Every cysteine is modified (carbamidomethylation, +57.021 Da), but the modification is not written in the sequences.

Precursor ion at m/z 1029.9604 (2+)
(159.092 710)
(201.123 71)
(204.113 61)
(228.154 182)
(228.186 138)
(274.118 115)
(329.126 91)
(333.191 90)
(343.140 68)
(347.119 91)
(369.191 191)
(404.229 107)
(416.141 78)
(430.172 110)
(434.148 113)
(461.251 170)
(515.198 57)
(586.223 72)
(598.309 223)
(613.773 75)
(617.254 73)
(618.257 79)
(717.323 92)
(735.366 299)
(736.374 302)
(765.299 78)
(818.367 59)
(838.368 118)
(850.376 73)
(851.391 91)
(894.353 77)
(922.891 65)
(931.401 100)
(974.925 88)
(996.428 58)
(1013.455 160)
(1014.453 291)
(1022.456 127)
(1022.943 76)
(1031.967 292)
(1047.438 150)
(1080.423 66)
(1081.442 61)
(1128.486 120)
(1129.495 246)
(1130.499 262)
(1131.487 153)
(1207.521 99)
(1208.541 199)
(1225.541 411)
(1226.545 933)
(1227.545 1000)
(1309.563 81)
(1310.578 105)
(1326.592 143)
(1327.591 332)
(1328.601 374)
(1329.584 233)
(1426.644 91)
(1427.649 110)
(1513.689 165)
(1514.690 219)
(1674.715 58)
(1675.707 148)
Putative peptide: ISWCSVTPN(deam)YDHHGAWK
Reliability: strong
Other contenders: -
PTMs: deamidation on N9; Precursor error: +0.4 ppm; Explained intensity: 29%
Identified fragments: {"y2": 333.191, "y3": 404.229, "y4": 461.251, "y5": 598.309, "y6": 735.366, "y8": 1013.455, "y9": 1128.486, "y10": 1225.541, "y11": 1326.592, "b2": 201.123, "y8-NH3": 996.428, "y10-H2O": 1207.521, "y11-NH3": 1309.563, "b3-H2O": 369.191, "SWC-H2O internal": 416.141, "SWC internal": 434.148, "PN(deam)YDHH internal": 765.299, "immonium W": 159.092}

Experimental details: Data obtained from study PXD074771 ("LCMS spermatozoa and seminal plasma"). Source species: Equus caballus. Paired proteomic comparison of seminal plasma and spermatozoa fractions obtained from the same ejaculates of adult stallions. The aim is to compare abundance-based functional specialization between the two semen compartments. Ejaculates separated into seminal plasma and sperm pellet; proteins digested and analysed by Vanquish nanoLC with Orbitrap Exploris 240 in DDA mode; Sequest HT search against horse UniProt proteome, 1% FDR. Experimental condition: material: spermatozoa (semen pellet). The proteins were cleaved with trypsin. Fragmentation used: HCD.